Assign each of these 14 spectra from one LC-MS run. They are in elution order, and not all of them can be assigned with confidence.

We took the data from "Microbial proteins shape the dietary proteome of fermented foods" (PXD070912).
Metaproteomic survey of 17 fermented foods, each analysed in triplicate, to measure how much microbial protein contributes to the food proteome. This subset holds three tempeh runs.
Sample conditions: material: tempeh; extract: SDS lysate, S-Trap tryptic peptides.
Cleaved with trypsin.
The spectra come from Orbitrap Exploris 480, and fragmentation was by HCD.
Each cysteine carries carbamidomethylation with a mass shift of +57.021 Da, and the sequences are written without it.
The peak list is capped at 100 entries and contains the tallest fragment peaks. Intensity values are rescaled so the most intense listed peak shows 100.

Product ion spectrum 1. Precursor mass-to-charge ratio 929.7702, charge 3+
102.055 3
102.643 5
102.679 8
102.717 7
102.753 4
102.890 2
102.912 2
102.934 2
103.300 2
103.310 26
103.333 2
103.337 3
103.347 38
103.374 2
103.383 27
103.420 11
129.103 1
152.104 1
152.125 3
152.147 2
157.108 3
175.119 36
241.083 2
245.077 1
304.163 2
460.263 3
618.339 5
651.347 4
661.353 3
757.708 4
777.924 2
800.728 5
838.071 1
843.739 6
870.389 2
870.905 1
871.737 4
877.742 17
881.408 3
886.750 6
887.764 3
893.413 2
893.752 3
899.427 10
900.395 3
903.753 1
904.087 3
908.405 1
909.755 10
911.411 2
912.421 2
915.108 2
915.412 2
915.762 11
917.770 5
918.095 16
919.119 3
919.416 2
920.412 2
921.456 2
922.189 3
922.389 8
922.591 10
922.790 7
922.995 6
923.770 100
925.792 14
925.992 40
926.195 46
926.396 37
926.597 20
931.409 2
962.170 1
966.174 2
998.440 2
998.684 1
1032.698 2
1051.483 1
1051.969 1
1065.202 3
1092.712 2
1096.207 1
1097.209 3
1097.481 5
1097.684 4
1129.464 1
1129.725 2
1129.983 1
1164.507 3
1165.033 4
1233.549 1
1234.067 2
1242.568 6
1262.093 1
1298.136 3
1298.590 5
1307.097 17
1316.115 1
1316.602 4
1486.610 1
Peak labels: 923.770: p-18(3+) | 175.119: y1 | 1307.097: b21(2+) | 1242.568: b20(2+) | 843.739: y20(3+) | 886.750: y21(3+) | 800.728: y19(3+) | 1298.590: b21-17(2+) | 651.347: y10(2+) | 1164.507: b19(2+) | 157.108: y1-18 | 102.055: a1 | 460.263: y3 | 777.924: y12(2+) | 870.389: b14(2+) | 241.083: b2-18 | 1234.067: b20-17(2+) | 304.163: y2 | 1051.483: b17(2+) | 1233.549: b20-18(2+) | 1486.610: b12
Best match: EEEECEEGQIPRPRPQHPERER
Match confidence: low

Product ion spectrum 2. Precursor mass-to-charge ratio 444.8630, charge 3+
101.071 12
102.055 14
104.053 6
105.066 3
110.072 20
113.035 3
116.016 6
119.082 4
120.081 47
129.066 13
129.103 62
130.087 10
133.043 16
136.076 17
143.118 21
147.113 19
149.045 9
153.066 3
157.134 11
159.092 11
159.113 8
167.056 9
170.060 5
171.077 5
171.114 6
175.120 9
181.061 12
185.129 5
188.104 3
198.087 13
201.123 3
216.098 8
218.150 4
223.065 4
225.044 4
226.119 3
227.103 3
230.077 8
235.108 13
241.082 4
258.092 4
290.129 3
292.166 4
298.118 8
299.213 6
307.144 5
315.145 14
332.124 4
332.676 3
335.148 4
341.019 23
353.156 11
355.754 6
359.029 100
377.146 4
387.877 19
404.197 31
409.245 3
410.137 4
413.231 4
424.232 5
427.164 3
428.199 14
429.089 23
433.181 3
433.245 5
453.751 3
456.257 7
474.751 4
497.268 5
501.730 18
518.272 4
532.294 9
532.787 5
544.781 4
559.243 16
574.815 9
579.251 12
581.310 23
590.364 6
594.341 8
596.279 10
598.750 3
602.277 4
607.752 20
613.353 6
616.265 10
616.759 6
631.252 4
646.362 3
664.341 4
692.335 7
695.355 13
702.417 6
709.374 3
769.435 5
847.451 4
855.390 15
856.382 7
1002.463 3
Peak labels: 129.103: y1-18 | 120.081: immonium F | 404.197: y3 | 607.752: y9-17(2+) | 147.113: y1 | 501.730: y7(2+) | 136.076: immonium Y | 133.043: immonium C(cam) | 559.243: y8(2+) | 855.390: y6 | 428.199: y6(2+) | 695.355: y5 | 198.087: b2-18 | 130.087: y1-17 | 616.265: y9(2+) | 532.294: y4 | 216.098: b2 | 307.144: y2 | 377.146: int. NDF | 1002.463: y7 | 188.104: a2
Best match: TNDFCYKPCK
Match confidence: very high

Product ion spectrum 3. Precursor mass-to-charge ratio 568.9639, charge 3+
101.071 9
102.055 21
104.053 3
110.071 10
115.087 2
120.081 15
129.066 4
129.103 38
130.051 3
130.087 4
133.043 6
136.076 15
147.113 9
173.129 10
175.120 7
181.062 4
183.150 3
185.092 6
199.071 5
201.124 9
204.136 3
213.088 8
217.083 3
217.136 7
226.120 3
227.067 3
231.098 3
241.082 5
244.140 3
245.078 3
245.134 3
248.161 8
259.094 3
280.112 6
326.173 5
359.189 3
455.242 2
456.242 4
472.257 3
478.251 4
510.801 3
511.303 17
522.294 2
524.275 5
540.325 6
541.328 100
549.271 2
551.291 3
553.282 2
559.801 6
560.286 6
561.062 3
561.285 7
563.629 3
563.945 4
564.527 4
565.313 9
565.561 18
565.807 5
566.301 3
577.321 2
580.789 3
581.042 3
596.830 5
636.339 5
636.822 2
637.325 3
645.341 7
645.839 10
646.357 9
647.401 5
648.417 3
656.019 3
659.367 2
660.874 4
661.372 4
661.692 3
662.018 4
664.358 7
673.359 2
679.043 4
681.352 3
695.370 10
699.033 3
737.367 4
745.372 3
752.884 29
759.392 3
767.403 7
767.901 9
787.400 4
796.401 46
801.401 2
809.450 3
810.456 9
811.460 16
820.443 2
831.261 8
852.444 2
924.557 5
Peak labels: 796.401: y15(2+) | 129.103: y1-18 | 752.884: y14(2+) | 102.055: immonium E | 645.839: y12(2+) | 695.370: y13(2+) | 173.129: a2 | 201.124: b2 | 147.113: y1 | 248.161: y2 | 664.358: y6 | 130.087: y1-17 | 478.251: y4 | 787.400: y15-18(2+) | 637.325: y12-17(2+) | 577.321: y5 | 820.443: y8
Best match: ISDVARNEGVSVTETK
Match confidence: very high

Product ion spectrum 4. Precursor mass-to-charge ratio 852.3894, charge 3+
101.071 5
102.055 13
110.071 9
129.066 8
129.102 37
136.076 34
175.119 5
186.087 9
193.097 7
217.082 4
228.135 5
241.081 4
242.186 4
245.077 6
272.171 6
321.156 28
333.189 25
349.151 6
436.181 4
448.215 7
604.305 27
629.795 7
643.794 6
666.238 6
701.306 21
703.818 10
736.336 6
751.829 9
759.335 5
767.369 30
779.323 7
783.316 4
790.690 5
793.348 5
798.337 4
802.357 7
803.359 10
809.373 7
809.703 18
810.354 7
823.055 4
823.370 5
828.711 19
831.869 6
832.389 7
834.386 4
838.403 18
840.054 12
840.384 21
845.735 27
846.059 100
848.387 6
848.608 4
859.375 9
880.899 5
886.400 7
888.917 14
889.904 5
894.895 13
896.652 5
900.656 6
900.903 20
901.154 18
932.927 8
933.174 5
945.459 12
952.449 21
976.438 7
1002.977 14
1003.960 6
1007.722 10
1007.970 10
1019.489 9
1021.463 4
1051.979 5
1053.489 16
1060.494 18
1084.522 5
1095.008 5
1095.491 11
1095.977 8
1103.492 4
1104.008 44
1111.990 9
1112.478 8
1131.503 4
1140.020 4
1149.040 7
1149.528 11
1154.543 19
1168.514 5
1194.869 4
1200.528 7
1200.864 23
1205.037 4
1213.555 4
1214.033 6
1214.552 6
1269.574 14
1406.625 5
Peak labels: 1104.008: y20(2+) | 136.076: immonium Y | 767.369: y7 | 321.156: a4 | 604.305: y6 | 333.189: y3 | 952.449: y9 | 701.306: b13(2+) | 828.711: y23(3+) | 1154.543: y11 | 1060.494: y19(2+) | 838.403: y8 | 809.703: y22(3+) | 1053.489: y10 | 888.917: y16(2+) | 1269.574: y12 | 1002.977: y18(2+) | 894.895: b17(2+) | 945.459: y17(2+) | 1149.528: b11 | 1095.491: y20-17(2+) | 703.818: y13(2+) | 751.829: b14(2+) | 186.087: b3 | 859.375: b16(2+) | 1111.990: b21(2+) | 110.071: immonium H | 129.066: b2 | 448.215: y4 | 802.357: b15(2+) | 779.323: b8 | 666.238: b7 | 349.151: b4 | 643.794: b12(2+) | 101.071: a2 | 175.119: y1 | 759.335: y14-17(2+) | 1406.625: y13 | 793.348: b15-18(2+) | 790.690: y21(3+) | 1095.008: y20-18(2+) | 228.135: int. IN | 1051.979: y19-17(2+) | 1021.463: b10 | 1205.037: y22-18(2+) | 1131.503: b11-18 | 436.181: b5 | 217.082: int. DT
Best match: AGGYSDDINKQHDTTNAYGVDTGR
Match confidence: very high

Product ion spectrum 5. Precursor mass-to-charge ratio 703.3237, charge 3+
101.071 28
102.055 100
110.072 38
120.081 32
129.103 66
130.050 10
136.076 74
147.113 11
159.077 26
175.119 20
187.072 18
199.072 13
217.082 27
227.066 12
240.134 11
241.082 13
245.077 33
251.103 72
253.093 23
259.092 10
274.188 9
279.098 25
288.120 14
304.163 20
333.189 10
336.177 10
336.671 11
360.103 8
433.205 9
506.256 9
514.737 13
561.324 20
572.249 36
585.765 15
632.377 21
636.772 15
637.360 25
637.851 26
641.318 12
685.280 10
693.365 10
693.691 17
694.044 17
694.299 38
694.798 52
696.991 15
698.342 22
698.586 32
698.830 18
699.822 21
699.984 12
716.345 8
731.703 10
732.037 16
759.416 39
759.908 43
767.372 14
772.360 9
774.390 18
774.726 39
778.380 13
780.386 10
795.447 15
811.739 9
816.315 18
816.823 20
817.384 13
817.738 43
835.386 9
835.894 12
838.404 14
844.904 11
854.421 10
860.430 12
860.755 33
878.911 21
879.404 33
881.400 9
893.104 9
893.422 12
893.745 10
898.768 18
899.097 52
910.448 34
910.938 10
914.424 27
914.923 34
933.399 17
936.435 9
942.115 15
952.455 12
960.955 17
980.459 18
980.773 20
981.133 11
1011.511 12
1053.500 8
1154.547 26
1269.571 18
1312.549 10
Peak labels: 102.055: immonium E | 136.076: immonium Y | 129.103: y1-18 | 910.448: y8 | 101.071: immonium Q | 159.077: a2 | 632.377: y6 | 561.324: y5 | 187.072: b2 | 933.399: b9 | 960.955: y17(2+) | 696.991: p-18(3+) | 795.447: y7 | 288.120: b3 | 952.455: y17-17(2+) | 893.422: y8-17 | 1011.511: y9 | 835.894: y15-18(2+) | 844.904: y15(2+) | 147.113: y1 | 1312.549: b12 | 780.386: y14(2+) | 506.256: y9(2+) | 716.345: y13(2+)
Best match: DATMEKAGEYTDYASQKAK picked at isotope +1
Match confidence: very high

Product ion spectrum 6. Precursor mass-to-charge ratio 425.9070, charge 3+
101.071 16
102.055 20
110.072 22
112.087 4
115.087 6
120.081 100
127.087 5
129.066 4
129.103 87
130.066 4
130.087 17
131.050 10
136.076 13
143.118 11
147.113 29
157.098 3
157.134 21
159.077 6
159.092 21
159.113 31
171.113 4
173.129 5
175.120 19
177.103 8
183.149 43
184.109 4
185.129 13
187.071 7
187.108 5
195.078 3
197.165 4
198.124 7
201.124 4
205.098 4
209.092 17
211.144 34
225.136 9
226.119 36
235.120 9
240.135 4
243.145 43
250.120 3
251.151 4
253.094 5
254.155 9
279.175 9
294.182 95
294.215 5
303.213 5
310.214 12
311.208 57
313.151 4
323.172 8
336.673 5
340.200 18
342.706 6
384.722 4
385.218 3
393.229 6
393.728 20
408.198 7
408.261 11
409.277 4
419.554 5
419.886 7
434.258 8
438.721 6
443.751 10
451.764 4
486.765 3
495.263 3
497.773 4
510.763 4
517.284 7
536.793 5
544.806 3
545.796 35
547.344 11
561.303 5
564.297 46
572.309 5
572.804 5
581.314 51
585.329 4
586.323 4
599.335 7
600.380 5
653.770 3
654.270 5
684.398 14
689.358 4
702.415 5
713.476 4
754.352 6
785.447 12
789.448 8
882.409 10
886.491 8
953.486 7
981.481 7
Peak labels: 129.103: y1-18 | 226.119: b3-18 | 159.113: a2 | 147.113: y1 | 102.055: immonium E | 130.087: y1-17 | 684.398: y7-18 | 789.448: y8 | 342.706: y7-18(2+) | 187.108: b2 | 702.415: y7 | 585.329: y12-18(2+) | 544.806: y11(2+)
Best match: SVGELSAADLKGK picked at isotope +1
Match confidence: low

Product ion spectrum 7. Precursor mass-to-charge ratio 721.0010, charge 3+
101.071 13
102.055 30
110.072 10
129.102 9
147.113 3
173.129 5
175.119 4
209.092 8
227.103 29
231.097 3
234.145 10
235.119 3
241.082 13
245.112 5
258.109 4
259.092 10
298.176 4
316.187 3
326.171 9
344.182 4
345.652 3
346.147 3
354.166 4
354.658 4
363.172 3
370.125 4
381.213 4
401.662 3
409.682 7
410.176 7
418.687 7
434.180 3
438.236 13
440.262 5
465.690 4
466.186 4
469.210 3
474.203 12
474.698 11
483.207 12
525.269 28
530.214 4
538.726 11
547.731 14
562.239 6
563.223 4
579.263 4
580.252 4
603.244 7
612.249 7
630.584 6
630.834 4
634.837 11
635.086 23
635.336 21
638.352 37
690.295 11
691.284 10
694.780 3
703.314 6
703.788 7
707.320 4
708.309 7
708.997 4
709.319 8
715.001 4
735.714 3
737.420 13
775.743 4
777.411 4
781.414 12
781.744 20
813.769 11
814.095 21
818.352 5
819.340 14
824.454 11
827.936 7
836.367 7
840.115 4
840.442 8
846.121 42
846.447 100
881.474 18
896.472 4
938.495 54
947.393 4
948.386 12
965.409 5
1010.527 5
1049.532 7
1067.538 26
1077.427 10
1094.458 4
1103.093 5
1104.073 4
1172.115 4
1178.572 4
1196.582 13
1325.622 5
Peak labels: 938.495: y10 | 638.352: y6 | 102.055: immonium E | 525.269: y5 | 1067.538: y11 | 881.474: y9 | 547.731: b9(2+) | 819.340: b7-17 | 737.420: y7 | 101.071: a1 | 438.236: y4 | 1196.582: y12 | 241.082: int. EE-18 | 948.386: b8-17 | 483.207: b8(2+) | 474.203: b8-18(2+) | 824.454: y8 | 474.698: b8-17(2+) | 690.295: b6-18 | 538.726: b9-18(2+) | 691.284: b6-17 | 234.145: y2 | 110.072: immonium H | 259.092: int. EE | 1077.427: b9-17 | 129.102: y1-18 | 1049.532: y11-18 | 418.687: b7(2+) | 612.249: b10(2+) | 410.176: b7-17(2+) | 409.682: b7-18(2+) | 703.788: b13-18(2+) | 836.367: b7 | 603.244: b10-18(2+) | 708.309: b6 | 562.239: b5-18 | 965.409: b8 | 1325.622: y13 | 818.352: b7-18 | 715.001: p-18(3+) | 1094.458: b9 | 563.223: b5-17 | 580.252: b5 | 947.393: b8-18 | 1178.572: y12-18 | 354.658: b6(2+) | 381.213: y3 | 258.109: int. Q[Deamidated]Q | 147.113: y1 | 434.180: b4-17 | 346.147: b6-17(2+) | 345.652: b6-18(2+) | 231.097: int. EE-28
Best match: QGQHQ[Deamidated]QQEEEGGSVLSGFSK
Match confidence: low
Could also be: QGQ[Deamidated]HQQQEEEGGSVLSGFSK - low; Q[Deamidated]GQHQQQEEEGGSVLSGFSK - very low
Positional isomers that this scan does not fully resolve.

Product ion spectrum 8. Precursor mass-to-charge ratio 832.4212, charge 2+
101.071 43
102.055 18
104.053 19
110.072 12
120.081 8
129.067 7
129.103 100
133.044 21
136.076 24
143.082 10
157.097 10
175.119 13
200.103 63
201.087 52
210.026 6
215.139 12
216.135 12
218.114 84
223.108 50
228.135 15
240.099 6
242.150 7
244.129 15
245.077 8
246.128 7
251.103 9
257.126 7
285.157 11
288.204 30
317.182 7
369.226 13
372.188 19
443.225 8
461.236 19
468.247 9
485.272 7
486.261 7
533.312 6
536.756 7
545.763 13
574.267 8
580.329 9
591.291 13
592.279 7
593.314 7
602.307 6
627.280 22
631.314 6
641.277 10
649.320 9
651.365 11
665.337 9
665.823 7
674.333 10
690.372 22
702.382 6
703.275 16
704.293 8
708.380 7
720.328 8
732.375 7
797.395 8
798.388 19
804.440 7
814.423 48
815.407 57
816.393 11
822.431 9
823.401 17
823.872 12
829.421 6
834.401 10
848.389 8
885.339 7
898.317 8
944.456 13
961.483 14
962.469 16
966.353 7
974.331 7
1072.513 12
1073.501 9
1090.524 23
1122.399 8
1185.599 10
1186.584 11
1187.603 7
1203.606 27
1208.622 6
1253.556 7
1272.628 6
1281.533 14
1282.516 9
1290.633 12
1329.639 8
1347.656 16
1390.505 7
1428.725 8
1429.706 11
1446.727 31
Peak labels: 218.114: y2 | 200.103: y2-18 | 201.087: y2-17 | 101.071: immonium Q | 1446.727: b13 | 1203.606: b10 | 136.076: immonium Y | 1090.524: b9 | 461.236: y5 | 372.188: int. SGVQ | 102.055: a1 | 1347.656: b12 | 962.469: b8 | 244.129: int. SGV | 545.763: b9(2+) | 944.456: b8-18 | 215.139: a2 | 1072.513: b9-18 | 1290.633: b11 | 1429.706: b13-17 | 816.393: b7-18 | 1186.584: b10-17 | 285.157: int. GVQ | 1185.599: b10-18 | 834.401: b7 | 674.333: b12(2+) | 468.247: b4-18 | 649.320: b5 | 1073.501: b9-17 | 1428.725: b13-18 | 443.225: y5-18 | 1329.639: b12-18 | 317.182: y3 | 665.823: b12-17(2+) | 486.261: b4 | 536.756: b9-18(2+) | 1272.628: b11-18 | 631.314: b5-18 | 702.382: y7 | 602.307: b10(2+)
Best match: EIKDYGQQQISGVQA
Match confidence: very high

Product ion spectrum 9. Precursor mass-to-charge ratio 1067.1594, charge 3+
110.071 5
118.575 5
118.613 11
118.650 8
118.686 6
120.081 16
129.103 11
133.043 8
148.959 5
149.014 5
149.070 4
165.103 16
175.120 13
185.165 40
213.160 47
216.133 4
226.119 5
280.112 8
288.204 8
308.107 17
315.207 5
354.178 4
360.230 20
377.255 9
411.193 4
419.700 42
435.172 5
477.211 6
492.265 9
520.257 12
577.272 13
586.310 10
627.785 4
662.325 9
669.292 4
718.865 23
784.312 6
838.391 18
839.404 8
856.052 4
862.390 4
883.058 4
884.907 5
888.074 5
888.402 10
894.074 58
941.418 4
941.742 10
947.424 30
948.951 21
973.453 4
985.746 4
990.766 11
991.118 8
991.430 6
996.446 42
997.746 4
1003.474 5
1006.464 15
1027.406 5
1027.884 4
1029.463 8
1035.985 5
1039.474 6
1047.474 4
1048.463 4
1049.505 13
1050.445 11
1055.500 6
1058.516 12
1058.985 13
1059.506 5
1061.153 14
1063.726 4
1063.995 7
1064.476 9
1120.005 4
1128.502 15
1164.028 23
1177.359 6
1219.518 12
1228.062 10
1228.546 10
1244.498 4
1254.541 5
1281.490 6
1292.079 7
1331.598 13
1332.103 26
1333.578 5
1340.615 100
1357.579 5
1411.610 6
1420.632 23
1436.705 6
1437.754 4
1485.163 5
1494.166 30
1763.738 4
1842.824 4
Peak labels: 1340.615: y24(2+) | 213.160: b2 | 419.700: y7(2+) | 996.446: y26(3+) | 185.165: a2 | 1494.166: y26(2+) | 1332.103: y24-17(2+) | 1420.632: y25(2+) | 1164.028: y21(2+) | 718.865: y13(2+) | 948.951: y17(2+) | 360.230: b3 | 838.391: y7 | 308.107: int. FC | 120.081: immonium F | 1128.502: y20(2+) | 1006.464: y18(2+) | 1061.153: p-18(3+) | 175.120: y1 | 1058.985: b19-17(2+) | 577.272: y10(2+) | 1331.598: y24-18(2+) | 1219.518: y22-17(2+) | 520.257: b4 | 1228.062: y22(2+) | 586.310: y5 | 662.325: y12(2+) | 492.265: a4 | 280.112: int. FC-28 | 133.043: immonium C(cam) | 1029.463: y27(3+) | 1063.995: y19(2+) | 1292.079: y23(2+) | 1436.705: y13 | 1055.500: b9-18 | 477.211: y8(2+) | 1411.610: y25-18(2+) | 1485.163: y26-18(2+) | 110.071: immonium H | 226.119: int. PQ | 884.907: y16(2+) | 1763.738: b15 | 354.178: int. PQQ | 1120.005: y20-17(2+) | 411.193: y7-17(2+)
Best match: LVFCPQQAEDDKCGDIGISIDHDDGT[Dehydrated]RR
Match confidence: low
Could also be: LVFCPQQAEDDKCGDIGISIDHDD[Dehydrated]GTRR - very low
Positional isomers that this scan does not fully resolve.

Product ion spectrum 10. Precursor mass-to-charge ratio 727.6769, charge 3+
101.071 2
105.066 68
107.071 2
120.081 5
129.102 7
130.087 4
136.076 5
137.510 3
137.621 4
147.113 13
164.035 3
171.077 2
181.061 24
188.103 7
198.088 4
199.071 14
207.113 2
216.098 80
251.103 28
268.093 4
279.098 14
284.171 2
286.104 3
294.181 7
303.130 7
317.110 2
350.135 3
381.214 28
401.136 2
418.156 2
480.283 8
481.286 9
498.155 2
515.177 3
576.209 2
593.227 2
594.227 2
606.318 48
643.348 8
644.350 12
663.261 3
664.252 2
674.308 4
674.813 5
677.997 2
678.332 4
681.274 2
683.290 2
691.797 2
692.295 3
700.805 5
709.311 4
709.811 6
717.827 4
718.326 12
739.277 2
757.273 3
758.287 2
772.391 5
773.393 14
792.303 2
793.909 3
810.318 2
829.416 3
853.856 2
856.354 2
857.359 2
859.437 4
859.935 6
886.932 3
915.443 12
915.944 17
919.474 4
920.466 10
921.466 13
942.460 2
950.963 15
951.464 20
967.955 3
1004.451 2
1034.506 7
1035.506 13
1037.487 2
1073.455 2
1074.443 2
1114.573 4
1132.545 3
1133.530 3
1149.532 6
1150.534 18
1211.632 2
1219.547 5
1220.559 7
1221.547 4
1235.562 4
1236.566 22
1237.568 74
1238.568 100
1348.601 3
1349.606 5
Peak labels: 251.103: a2 | 951.464: y18(2+) M+1 | 915.944: y17(2+) M+1 | 950.963: y18(2+) | 279.098: b2 | 147.113: y1 | 915.443: y17(2+) | 718.326: b13-18(2+) | 129.102: y1-18 | 136.076: immonium Y | 130.087: y1-17 | 886.932: y16(2+) | 829.416: y15(2+) | 1132.545: y10 | 350.135: b3 | 793.909: y14(2+) | 692.295: b7 | 101.071: immonium Q | 942.460: y18-17(2+) | 284.171: y2 | 1004.451: y9 | 594.227: b6 M+1 | 593.227: b6
Best match: DYAGDAVQNIKDYANDAAHK picked at isotope +2
Match confidence: high

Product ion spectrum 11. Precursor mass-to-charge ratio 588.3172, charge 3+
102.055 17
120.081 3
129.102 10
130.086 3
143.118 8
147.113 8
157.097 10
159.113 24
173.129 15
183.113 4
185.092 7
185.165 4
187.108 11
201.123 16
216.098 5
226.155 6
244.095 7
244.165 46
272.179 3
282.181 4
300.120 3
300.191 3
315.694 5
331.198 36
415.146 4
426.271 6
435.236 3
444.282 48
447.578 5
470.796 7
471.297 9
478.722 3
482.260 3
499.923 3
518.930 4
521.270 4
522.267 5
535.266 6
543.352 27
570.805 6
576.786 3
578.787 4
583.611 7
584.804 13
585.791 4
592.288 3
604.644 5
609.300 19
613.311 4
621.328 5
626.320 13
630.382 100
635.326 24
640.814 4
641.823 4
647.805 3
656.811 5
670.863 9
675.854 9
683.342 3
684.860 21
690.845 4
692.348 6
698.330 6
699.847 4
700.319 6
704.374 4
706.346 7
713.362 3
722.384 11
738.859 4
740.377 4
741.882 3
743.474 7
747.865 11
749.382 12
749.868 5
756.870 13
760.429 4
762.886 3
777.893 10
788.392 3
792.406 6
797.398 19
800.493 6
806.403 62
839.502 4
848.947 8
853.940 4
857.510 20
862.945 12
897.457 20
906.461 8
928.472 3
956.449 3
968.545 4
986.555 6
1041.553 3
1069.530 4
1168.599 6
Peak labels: 609.300: y5 | 102.055: immonium E | 722.384: y6 | 244.095: b2 | 216.098: a2 | 522.267: y4 | 704.374: y6-18 | 760.429: y14(2+) | 1041.553: b10 | 435.236: y3 | 928.472: b9
Best match: NELDKGIGTIISSPYR
Match confidence: low

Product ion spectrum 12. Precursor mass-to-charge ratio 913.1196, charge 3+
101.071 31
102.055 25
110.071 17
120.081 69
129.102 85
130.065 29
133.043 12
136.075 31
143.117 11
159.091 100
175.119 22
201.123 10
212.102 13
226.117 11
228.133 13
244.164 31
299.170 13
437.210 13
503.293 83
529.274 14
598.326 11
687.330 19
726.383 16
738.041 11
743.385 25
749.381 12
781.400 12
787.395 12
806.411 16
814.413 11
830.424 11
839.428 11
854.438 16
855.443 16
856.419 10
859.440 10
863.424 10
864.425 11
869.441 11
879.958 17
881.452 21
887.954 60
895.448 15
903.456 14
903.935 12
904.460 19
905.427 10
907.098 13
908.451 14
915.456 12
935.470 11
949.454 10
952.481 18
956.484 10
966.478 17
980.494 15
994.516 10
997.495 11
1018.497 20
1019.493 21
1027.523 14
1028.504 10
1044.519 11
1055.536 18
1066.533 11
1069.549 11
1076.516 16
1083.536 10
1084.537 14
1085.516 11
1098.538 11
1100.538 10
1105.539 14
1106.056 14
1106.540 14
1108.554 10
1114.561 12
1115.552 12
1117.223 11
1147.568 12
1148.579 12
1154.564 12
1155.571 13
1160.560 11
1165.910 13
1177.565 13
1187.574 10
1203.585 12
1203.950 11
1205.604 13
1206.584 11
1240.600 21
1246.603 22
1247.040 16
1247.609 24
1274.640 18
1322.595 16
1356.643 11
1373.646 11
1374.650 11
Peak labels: 129.102: y1-18 | 244.164: y2 | 102.055: immonium E | 1246.603: b24(2+) | 1019.493: y9 | 1076.516: y10 | 980.494: b19-18(2+) | 133.043: immonium C(cam) | 830.424: b8 | 859.440: y8 | 201.123: a2
Best match: DLSGSIKEILGTCVSVGCTVDGKDPK picked at isotope +2
Match confidence: low

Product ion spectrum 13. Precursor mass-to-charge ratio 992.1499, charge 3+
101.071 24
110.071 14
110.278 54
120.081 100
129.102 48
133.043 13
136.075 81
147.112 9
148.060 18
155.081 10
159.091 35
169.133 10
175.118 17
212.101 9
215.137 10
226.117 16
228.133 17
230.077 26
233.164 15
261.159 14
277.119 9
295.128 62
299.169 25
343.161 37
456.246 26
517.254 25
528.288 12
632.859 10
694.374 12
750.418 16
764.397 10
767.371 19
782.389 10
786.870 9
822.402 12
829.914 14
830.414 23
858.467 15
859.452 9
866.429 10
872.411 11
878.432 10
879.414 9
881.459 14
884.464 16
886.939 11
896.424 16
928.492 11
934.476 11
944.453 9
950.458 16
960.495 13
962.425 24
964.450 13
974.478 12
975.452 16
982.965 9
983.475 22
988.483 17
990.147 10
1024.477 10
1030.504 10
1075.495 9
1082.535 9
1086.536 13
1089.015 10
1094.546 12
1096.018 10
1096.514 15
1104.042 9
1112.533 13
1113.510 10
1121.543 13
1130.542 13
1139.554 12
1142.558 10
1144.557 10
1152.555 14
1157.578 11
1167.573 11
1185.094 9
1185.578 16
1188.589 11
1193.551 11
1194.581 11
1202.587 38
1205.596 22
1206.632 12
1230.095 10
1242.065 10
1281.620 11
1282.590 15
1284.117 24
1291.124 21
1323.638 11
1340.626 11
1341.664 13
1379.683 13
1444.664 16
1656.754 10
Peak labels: 120.081: immonium F | 136.075: immonium Y | 295.128: y2 | 1202.587: b22(2+) | 343.161: b3 | 230.077: b2 | 456.246: b4 | 101.071: immonium Q | 1284.117: b23(2+) | 1205.596: b10-18 | 148.060: y1 | 975.452: y18(2+) | 1112.533: y20-17(2+) | 1193.551: b22-18(2+) | 1030.504: y19-18(2+) | 1089.015: b20(2+) | 277.119: y2-18
Best match: DNLIYN[Deamidated]YKPTFGGTAGKGYDQVYLFE
Match confidence: low
Could also be: DNLIYNYKPTFGGTAGKGYDQVYLFE picked at isotope +1 - very low

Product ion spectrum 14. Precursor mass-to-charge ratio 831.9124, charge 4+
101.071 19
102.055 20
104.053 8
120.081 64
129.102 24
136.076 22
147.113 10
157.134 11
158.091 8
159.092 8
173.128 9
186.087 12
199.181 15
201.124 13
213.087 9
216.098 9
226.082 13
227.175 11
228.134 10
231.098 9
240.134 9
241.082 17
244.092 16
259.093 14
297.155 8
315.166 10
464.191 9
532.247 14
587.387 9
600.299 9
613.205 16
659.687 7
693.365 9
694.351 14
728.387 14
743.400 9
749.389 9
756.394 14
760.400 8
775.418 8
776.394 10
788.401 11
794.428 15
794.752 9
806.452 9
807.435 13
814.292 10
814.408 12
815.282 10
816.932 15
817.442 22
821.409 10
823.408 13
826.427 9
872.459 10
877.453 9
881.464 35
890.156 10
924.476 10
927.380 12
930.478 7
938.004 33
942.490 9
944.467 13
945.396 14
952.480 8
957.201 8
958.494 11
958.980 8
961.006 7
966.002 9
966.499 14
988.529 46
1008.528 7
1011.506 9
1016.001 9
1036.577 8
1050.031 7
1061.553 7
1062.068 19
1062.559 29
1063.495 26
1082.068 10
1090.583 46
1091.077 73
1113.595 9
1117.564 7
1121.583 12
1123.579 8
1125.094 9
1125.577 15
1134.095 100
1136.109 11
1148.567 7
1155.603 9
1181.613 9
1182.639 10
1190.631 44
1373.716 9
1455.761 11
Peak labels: 1134.095: y20(2+) | 1091.077: y19(2+) M+1 | 120.081: immonium F | 988.529: y17(2+) | 1090.583: y19(2+) | 1190.631: y21(2+) | 881.464: y15(2+) | 938.004: y16(2+) | 129.102: y1-18 | 817.442: y14(2+) M+1 | 102.055: a1 | 1062.068: y18(2+) | 101.071: immonium Q | 241.082: b2-18 | 613.205: b5-18 | 244.092: int. EN | 199.181: int. IL-28 | 816.932: y14(2+) | 1125.577: y20-17(2+) | 756.394: y20(3+) | 259.093: b2 | 201.124: y2-17 | 226.082: int. EN-18 | 927.380: b9-18 | 227.175: int. IL | 1082.068: y19-17(2+) | 814.292: b8-18 | 315.166: int. GGSI | 147.113: y1 | 872.459: y15-18(2+) | 1125.094: y20-18(2+) | 743.400: y13(2+) | 231.098: a2 | 216.098: int. EN-28 | 1181.613: y21-18(2+) | 587.387: y5
Best match: EEENEGGSILSGFTLEFLEHAFSVDKQIAK
Match confidence: high